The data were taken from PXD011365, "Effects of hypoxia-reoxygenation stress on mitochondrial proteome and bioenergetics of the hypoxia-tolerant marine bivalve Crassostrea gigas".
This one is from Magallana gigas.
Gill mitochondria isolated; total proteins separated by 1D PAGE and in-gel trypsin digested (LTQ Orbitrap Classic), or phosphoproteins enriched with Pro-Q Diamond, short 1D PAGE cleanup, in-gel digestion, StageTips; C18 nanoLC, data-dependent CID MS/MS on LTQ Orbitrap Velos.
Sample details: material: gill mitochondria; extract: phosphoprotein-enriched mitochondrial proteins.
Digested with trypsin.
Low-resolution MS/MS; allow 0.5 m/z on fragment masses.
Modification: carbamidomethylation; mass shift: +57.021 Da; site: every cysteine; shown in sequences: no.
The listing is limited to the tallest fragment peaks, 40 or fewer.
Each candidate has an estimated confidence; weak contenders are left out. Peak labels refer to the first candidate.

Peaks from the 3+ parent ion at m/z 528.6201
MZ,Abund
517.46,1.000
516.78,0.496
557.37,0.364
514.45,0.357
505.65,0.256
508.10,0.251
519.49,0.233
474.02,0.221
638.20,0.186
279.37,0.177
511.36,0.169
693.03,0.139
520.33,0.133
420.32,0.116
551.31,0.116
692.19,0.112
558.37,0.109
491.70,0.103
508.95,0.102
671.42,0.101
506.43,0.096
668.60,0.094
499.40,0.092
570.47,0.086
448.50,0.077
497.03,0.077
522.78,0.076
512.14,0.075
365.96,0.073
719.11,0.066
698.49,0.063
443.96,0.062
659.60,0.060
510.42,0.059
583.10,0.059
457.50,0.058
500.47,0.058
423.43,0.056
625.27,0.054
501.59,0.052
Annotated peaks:
ion	m/z
y(5)	557.37
y(5)^2	279.37
y(6)	671.42
y(8)^2	443.96
y(9)^2	508.10
b(5)	570.47
b(6)	698.49
b(9)^2	514.45
p-H2O^3	522.78
y(5) isotope	558.37
Match: KLNTLQTNNPDLGR [highly likely]
PTMs: none | Molecular formula: C66H114N22O23 | Monoisotopic mass: 1582.8427 Da